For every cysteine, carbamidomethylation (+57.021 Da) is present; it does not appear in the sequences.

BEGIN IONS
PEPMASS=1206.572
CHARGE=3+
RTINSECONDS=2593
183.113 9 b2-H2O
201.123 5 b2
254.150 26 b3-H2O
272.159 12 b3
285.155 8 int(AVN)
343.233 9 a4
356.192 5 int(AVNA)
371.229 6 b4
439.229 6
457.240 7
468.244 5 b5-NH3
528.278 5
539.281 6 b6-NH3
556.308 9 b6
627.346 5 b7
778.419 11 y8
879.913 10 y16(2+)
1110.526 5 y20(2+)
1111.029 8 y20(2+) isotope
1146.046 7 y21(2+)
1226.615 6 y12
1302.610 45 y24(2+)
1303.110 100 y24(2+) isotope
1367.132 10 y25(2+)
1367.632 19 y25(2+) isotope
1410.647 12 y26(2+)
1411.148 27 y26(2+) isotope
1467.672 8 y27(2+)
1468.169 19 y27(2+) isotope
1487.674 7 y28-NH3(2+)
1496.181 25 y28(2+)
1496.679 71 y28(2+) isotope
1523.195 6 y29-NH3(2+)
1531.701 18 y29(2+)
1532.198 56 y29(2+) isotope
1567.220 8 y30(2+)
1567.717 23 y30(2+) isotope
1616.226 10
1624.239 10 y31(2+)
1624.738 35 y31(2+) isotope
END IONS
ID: VTAVNAAGNSEPSEASNFISCREPSYTPGPPSAPR (good)
Share of listed intensity explained: 96%
Protein: Titin (TTN, Q8WZ42)
Protein positions: 30242-30276
Precursor neutral mass: 3616.694 Da

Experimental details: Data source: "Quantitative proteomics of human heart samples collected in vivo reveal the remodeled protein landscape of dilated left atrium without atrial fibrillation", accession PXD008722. In terms of species, the sample is from Homo sapiens. Conditions of this sample: material: right atrium biopsy; clinical group: mitral valve regurgitation; fraction: 1. Protein cleavage by trypsin. Mass spectrometer: Q Exactive. Fragmentation method: HCD.